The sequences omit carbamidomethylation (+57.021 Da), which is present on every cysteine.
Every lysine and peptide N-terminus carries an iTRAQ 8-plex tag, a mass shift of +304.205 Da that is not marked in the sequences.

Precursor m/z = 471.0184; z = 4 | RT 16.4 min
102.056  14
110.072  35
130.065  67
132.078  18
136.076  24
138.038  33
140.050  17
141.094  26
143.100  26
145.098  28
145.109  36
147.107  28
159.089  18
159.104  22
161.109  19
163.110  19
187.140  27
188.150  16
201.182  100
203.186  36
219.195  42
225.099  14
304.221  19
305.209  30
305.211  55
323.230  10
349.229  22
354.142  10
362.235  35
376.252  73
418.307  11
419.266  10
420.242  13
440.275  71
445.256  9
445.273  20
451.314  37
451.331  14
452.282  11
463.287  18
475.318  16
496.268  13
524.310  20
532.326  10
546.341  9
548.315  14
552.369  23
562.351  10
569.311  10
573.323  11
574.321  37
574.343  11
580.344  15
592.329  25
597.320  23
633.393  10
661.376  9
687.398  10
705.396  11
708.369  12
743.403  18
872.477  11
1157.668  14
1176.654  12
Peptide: AVGTMLSHEVTK
Match confidence: 90%
Monoisotopic mass: 1880.0651 Da | Share of listed intensity explained: 14% | Measured neutral mass: 1880.044 Da
Labelled peaks: 102.056 immonium E; 110.072 immonium H; 376.252 b1; 451.314 y1; 475.318 b2; 552.369 y2; 633.393 b4

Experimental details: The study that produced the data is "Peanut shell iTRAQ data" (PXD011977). In terms of species, the sample is from Arachis hypogaea. Sample conditions: run type: fraction series; material: shell; extract: high-pH reversed-phase peptide fraction; itraq channels: mixed treatment conditions. Proteins were cut into peptides with trypsin. Measurements were performed with TripleTOF 5600 as the instrument.